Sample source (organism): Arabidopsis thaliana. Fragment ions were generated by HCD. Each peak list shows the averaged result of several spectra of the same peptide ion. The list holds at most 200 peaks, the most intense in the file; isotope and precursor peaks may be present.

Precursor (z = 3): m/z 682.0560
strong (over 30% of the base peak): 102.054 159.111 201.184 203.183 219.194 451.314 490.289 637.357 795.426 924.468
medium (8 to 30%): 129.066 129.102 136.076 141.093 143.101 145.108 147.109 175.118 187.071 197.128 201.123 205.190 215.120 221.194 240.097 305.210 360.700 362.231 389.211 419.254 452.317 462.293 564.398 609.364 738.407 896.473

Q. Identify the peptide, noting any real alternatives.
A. [+304.2054]-GGAFTGEISVEQLK[+304.2054] (confident, 99%)

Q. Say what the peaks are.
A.
451.314	y1
564.398	y2
362.231	b1
419.254	b2
490.289	b3
637.357	b4
738.407	b5
795.426	b6
924.468	b7
462.293	a3
609.364	a4
896.473	a7
102.054	imm(E)
305.210	tag ion
452.317	y1 M+1

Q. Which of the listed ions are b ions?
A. b1, b2, b3, b4, b5, b6 and b7.

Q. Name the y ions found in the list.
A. y1 and y2.